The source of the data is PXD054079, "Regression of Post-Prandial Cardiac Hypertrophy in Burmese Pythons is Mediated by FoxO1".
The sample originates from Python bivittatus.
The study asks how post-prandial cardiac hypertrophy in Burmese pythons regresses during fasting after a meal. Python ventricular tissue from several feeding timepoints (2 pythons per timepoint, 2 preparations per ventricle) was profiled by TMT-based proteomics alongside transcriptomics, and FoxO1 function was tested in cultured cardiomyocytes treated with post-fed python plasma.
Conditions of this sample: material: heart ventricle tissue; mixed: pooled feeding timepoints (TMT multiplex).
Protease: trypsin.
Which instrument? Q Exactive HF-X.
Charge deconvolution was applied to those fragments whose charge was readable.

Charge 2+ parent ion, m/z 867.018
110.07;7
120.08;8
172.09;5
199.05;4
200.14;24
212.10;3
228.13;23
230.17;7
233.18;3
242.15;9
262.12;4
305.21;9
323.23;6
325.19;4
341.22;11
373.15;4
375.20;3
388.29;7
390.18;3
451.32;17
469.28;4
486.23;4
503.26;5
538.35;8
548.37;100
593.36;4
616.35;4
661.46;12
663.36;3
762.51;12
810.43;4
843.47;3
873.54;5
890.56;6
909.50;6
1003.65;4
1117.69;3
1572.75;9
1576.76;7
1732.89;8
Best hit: NILQFNLQTLPK(tmtpro)
Est. probability: 99%
Other candidates: none
Calculated mass: 1732.0208 Da
Matched intensity: 72%
Bonds covered: 10 of 11
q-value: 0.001
Protein: Eukaryotic translation initiation factor 3 subunit D (EIF3D, A0A9F2R8Q1)
Species: Python bivittatus
Peaks accounted for: imm(F) at 120.08; a2 at 200.14; b2 at 228.13; internal LQ at 242.15; internal FN at 262.12; tag ion at 305.21; b3 at 341.22; internal FNL at 375.20; internal QFN at 390.18; y1 at 451.32; b4 at 469.28; internal LQFN at 503.26; y2 at 548.37; b5 at 616.35; y3 at 661.46; y4 at 762.51; b7 at 843.47; y5-NH3 at 873.54; y5 at 890.56; y6 at 1003.65; y7 at 1117.69